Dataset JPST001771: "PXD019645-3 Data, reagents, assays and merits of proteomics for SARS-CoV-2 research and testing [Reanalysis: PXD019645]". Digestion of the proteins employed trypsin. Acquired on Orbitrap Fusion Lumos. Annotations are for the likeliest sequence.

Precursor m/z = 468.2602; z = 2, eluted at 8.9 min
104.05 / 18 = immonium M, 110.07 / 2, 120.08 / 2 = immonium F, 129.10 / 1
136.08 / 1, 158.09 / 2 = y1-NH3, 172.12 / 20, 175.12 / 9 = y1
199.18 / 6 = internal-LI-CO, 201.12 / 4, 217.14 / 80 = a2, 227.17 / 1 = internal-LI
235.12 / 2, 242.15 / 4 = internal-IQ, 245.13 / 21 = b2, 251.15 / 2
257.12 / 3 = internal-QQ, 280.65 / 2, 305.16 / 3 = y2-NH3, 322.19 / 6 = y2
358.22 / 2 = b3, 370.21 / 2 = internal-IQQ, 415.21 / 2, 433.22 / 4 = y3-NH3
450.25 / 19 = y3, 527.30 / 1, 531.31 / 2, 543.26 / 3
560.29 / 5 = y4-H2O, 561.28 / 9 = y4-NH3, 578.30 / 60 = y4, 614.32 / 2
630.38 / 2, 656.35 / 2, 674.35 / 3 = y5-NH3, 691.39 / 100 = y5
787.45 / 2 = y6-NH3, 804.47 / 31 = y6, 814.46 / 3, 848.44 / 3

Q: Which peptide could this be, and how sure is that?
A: MLIQQFR
Certainty: high, 99%

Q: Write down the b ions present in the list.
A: b2 and b3.